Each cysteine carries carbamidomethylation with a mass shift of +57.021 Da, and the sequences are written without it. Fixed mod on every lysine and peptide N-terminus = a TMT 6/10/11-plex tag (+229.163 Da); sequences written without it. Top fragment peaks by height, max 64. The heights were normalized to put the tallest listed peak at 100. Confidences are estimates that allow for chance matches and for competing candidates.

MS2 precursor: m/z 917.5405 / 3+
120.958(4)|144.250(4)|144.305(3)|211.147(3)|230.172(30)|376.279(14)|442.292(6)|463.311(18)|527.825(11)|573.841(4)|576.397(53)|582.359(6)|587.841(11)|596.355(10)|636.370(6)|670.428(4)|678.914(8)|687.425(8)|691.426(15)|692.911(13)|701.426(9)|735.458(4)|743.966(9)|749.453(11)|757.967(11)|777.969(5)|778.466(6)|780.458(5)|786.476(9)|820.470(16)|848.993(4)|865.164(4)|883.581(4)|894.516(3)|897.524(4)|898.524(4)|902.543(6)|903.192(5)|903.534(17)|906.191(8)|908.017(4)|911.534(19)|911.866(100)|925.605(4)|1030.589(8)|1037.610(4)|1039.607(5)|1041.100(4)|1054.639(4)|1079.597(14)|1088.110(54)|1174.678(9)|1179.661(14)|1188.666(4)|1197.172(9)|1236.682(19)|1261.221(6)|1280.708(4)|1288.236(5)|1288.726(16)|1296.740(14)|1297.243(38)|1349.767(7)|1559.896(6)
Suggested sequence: GNLRVREHPLLGPYVEDLSK (secure, 99%)
PTMs: only the fixed ones; Molecular formula: C118[13C]8H206N32[15N]2O34; Theoretical neutral mass: 2749.5645 Da; Precursor mass error: +12.8 ppm; Share of listed intensity explained: 72%; Bonds covered: 12 of 19; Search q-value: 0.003; Order not fixed by the main ion series: G1-R4, V5-R6, P9-L10, P13-V15
Fragment annotation:
120.958(4) unassigned|144.250(4) unassigned|144.305(3) unassigned|211.147(3) int PL|230.172(30) tag ion|376.279(14) y1|442.292(6) unassigned|463.311(18) y2|527.825(11) b7²⁺|573.841(4) unassigned|576.397(53) y3|582.359(6) unassigned|587.841(11) b8-NH3²⁺|596.355(10) b8²⁺|636.370(6) b9-NH3²⁺|670.428(4) b4|678.914(8) unassigned|687.425(8) unassigned|691.426(15) y4|692.911(13) b10-NH3²⁺|701.426(9) b10²⁺|735.458(4) unassigned|743.966(9) unassigned|749.453(11) b11-NH3²⁺|757.967(11) b11²⁺|777.969(5) b12-NH3²⁺|778.466(6) b12-NH3²⁺+i|780.458(5) y12²⁺|786.476(9) b12²⁺|820.470(16) y5|848.993(4) y13²⁺|865.164(4) unassigned|883.581(4) unassigned|894.516(3) unassigned|897.524(4) unassigned|898.524(4) unassigned|902.543(6) unassigned|903.192(5) unassigned|903.534(17) unassigned|906.191(8) unassigned|908.017(4) b14-NH3²⁺|911.534(19) p-H2O³⁺|911.866(100) p-NH3³⁺|925.605(4) b6|1030.589(8) b16²⁺|1037.610(4) b7-NH3|1039.607(5) unassigned|1041.100(4) y16²⁺|1054.639(4) b7|1079.597(14) b17-NH3²⁺|1088.110(54) b17²⁺|1174.678(9) b8-NH3|1179.661(14) y8|1188.666(4) unassigned|1197.172(9) unassigned|1236.682(19) y9|1261.221(6) unassigned|1280.708(4) unassigned|1288.236(5) unassigned|1288.726(16) unassigned|1296.740(14) unassigned|1297.243(38) unassigned|1349.767(7) y10|1559.896(6) y12

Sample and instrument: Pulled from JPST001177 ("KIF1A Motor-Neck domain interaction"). The sample was sourced from Sus scrofa. Digestion was done with trypsin. The mass spectrometer used was LTQ Orbitrap Velos, with HCD as the fragmentation method.